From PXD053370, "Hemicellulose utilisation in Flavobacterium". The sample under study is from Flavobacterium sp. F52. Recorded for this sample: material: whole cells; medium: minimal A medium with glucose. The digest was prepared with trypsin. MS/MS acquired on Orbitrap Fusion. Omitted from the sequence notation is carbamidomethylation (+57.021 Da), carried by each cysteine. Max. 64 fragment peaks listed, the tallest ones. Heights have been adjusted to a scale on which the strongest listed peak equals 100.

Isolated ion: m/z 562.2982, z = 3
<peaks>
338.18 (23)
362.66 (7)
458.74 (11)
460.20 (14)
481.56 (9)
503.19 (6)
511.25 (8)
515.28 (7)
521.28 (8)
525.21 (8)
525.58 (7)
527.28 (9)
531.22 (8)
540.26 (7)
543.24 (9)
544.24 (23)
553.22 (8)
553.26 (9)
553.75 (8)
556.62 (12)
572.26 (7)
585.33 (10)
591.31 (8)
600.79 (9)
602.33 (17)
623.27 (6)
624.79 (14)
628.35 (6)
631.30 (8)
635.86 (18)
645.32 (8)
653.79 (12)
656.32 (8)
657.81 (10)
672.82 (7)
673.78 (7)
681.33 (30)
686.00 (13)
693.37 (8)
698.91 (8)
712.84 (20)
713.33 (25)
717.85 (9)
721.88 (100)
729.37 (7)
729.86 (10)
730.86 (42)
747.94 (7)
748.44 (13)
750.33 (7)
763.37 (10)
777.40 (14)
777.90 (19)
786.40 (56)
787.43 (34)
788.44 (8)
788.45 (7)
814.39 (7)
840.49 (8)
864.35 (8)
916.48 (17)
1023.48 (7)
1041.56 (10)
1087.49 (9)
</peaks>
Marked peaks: 458.74 [y8^2+], 515.28 [y9^2+], 543.24 [b5], 556.62 [p-NH3^3+], 602.33 [y5], 635.86 [y11^2+], 656.32 [b6], 693.37 [y12^2+], 721.88 [y13^2+], 777.40 [y14-H2O^2+], 777.90 [y14-NH3^2+], 786.40 [y14^2+], 787.43 [y7], 916.48 [y8]
Assignment: LEGDQLLEGKQDALR
Assignment confidence: 0.99
Lower-ranked matches: none
Modifications: none
Precursor error: -3.8 ppm
Explained intensity: 38%
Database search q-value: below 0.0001
Measured neutral mass: 1683.873 Da
Order taken from the database: G9-K10, Q11-R15